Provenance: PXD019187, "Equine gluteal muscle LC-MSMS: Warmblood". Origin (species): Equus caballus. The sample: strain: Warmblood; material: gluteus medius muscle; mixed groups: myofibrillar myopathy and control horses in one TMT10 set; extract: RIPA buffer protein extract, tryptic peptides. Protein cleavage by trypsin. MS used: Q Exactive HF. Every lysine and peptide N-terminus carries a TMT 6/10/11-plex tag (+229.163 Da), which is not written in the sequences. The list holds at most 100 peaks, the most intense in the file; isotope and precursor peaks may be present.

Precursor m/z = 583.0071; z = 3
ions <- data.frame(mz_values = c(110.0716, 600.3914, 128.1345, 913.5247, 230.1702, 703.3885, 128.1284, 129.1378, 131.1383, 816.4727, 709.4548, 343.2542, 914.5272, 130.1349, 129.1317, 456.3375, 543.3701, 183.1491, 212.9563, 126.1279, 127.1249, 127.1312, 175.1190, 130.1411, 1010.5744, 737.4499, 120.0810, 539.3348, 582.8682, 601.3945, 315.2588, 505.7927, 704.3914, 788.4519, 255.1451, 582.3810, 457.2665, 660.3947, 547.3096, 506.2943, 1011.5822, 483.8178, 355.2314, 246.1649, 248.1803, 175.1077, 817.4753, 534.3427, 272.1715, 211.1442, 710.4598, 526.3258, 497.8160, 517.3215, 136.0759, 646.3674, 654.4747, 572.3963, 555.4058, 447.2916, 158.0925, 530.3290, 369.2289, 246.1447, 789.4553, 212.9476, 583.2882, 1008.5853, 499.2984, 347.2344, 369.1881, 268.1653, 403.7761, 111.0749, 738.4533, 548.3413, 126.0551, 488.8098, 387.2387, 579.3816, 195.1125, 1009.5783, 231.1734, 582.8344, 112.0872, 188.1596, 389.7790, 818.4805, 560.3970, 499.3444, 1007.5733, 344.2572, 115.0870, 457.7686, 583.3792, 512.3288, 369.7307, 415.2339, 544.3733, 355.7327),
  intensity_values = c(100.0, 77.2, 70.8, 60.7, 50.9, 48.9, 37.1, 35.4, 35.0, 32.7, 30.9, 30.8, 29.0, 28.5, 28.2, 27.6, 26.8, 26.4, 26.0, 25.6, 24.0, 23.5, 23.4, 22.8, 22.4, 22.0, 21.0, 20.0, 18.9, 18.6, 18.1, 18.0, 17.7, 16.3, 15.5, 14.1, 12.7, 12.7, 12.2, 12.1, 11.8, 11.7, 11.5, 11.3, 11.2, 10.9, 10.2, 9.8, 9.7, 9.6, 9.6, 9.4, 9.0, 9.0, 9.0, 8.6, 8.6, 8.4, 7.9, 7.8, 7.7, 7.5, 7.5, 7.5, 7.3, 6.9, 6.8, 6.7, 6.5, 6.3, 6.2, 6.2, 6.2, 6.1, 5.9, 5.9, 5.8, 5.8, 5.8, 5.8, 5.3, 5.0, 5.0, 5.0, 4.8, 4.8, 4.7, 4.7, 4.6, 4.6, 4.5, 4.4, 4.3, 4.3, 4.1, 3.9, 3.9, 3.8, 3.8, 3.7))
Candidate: ILSGHPPLGFLNPR
How sure: almost certain, 99%
Calculated monoisotopic mass: 1746.0144 Da
Precursor error: -8.5 ppm
Intensity explained: 76%
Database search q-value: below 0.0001
Source protein: Tripeptidyl-peptidase 1 (TPP1, F6TJX5)
Residues: 518-531
Protein's organism: Equus caballus
Peaks accounted for:
ion	m/z
immonium H	110.0716
immonium H 13C	111.0749
immonium R-NH3	112.0872
immonium F	120.0810
reporter	126.1279
reporter	127.1249
reporter	127.1312
reporter	128.1284
reporter	128.1345
reporter	129.1317
reporter	129.1378
reporter	130.1349
reporter	130.1411
reporter	131.1383
y1-NH3	158.0925
y1	175.1190
internal-PL-CO	183.1491
internal-PP	195.1125
internal-PL	211.1442
intact tag	230.1702
intact tag 13C	231.1734
y2-NH3	255.1451
internal-PLG	268.1653
y2	272.1715
a1	315.2588
b1	343.2542
b1 13C	344.2572
y3-NH3	369.1881
b5++	369.2289
b5++ 13C	369.7307
internal-PLGF	415.2339
b2	456.3375
y8++	457.2665
y8++ 13C	457.7686
y4	499.2984
y9++	505.7927
y9++ 13C	506.2943
b3	543.3701
b3 13C	544.3733
a4	572.3963
b4	600.3914
b4 13C	601.3945
y5	646.3674
y6	703.3885
y6 13C	704.3914
a5	709.4548
a5 13C	710.4598
b5	737.4499
b5 13C	738.4533
y7	816.4727
y7 13C	817.4753
y7 13C2	818.4805
y8	913.5247
y8 13C	914.5272
y9	1010.5744
y9 13C	1011.5822